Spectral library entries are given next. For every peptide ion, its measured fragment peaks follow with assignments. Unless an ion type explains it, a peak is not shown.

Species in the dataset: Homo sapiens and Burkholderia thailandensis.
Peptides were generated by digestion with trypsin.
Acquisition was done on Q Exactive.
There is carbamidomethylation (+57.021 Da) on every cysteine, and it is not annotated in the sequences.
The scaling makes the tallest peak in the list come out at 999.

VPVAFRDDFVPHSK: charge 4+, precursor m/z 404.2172
<pre>
110.0720=204 [H immonium]
120.0810=401 [F immonium]
129.1020=169 [y1-H2O]
130.0860=48 [y1-NH3]
147.1130=81 [y1]
169.1340=999 [a2]
197.1290=337 [b2]
216.1350=63 [y2-H2O]
234.1450=319 [y2]
234.6320=236 [y4^2]
268.1660=40 [internal PVA]
322.1500=103 [internal PHS]
353.1920=88 [y3-H2O]
371.2030=210 [y3]
379.4490=424 [y13^4]
379.7000=366 [y13^4 M+1]
440.2230=65 [y11^3]
450.2460=207 [y4-H2O]
450.7320=50 [b8^2]
468.2560=940 [y4]
505.5950=104 [y13^3]
524.2660=41 [b9^2]
534.2310=48 [internal FRDD]
567.3230=42 [y5]
615.3060=38 [y10-H2O^2]
624.3120=168 [y10^2]
650.8250=147 [y11-H2O^2]
659.8300=631 [y11^2]
700.3630=60 [y12-H2O^2]
700.8610=60 [y12-H2O^2 M+1]
709.3630=250 [y12^2]
714.3950=44 [y6]
1019.5260=37 [a9]
1047.5220=115 [b9]
</pre>
Posterior probability: 99%

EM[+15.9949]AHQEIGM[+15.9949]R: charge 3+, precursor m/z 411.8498
<pre>
101.0710=81 [Q immonium]
102.0550=270 [a1]
110.0720=263 [H immonium]
158.0930=134 [y1-NH3]
175.1190=214 [y1]
190.0920=34 [y3^2]
213.0870=27 [b2-CH4SO]
246.6340=31 [y4^2]
258.1560=55 [y2-CH4SO]
259.0750=224 [b2-H2O]
315.1780=999 [y3-CH4SO]
330.1120=32 [b3-H2O]
337.1620=90 [internal AHQ]
362.6400=37 [b6-H2O^2]
366.1790=71 [y6-H2O^2]
379.1760=826 [y3]
395.1660=37 [internal HQE]
421.1860=59 [b4-CH4SO]
428.2610=271 [y4-CH4SO]
443.7140=103 [y7^2]
447.2330=97 [y8-CH4SO^2]
466.2040=73 [internal AHQE]
467.1680=88 [b4-H2O]
470.2260=33 [y8-H2O^2]
470.7200=88 [y8-NH3^2]
479.2320=110 [y8^2]
484.1950=54 [internal M[+15.9949]AHQ]
557.3060=117 [y5-CH4SO]
595.2300=192 [b5-H2O]
621.3010=60 [y5]
685.3610=150 [y6-CH4SO]
724.2720=258 [b6-H2O]
732.3380=31 [y6-NH3]
749.3620=86 [y6]
</pre>
Posterior probability: 99%

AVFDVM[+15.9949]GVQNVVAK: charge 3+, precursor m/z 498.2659
<pre>
101.0720=63 [Q immonium]
120.0810=308 [F immonium]
129.1020=267 [y1-H2O]
130.0870=176 [y1-NH3]
143.1180=999 [a2]
147.1130=314 [y1]
171.1130=372 [b2]
200.1400=36 [y2-H2O]
201.1240=31 [y2-NH3]
218.1500=179 [y2]
304.1340=41 [internal VM[+15.9949]G]
317.2170=114 [y3]
318.1770=41 [b3]
342.1790=93 [internal VQN]
416.2850=50 [y4]
419.1600=33 [internal DVM[+15.9949]G]
433.2090=60 [b4]
441.2490=54 [internal VQNV]
481.2560=59 [y9^2]
509.2080=56 [internal FDVM[+15.9949]]
530.3330=73 [y5]
530.7990=36 [y10^2]
532.2770=49 [b5]
641.3650=109 [y6-NH3]
658.3870=323 [y6]
757.4620=26 [y7]
814.4820=216 [y8]
897.5200=37 [y9-CH4SO]
961.5060=60 [y9]
962.5160=65 [y9 M+1]
1176.5920=26 [b11]
</pre>
Posterior probability: 99%